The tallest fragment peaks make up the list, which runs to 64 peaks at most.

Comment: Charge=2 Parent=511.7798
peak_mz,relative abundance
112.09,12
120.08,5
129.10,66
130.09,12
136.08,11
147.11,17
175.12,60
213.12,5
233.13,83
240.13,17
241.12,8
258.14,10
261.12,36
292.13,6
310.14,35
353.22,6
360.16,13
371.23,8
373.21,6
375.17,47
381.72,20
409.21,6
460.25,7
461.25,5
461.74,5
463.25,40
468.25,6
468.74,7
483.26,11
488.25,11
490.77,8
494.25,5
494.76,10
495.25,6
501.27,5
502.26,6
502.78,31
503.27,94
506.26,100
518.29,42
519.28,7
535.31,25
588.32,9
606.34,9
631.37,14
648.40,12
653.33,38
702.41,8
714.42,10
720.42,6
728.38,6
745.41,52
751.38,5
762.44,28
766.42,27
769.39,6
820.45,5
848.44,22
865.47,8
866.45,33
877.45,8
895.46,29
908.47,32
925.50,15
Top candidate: PYNLGFRR
Confidence in the match: near certain
Also possible: none
Share of listed intensity explained: 55%
Annotation:
503.27 p-NH3++
233.13 a2
175.12 y1
745.41 y6-NH3
375.17 b3
518.29 y4-NH3
463.25 y7++
261.12 b2
908.47 y7-NH3
502.78 p-H2O++
762.44 y6
535.31 y4
848.44 b7
381.72 y6++
925.50 y7
631.37 y5-NH3
112.09 R-NH3 immonium
648.40 y5
136.08 Y immonium
488.25 b4
460.25 a4
373.21 y6-NH3++
120.08 F immonium
820.45 a7

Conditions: The sample: run type: standard. The spectra were recorded with HCD fragmentation. These are synthetic peptides, not a digest.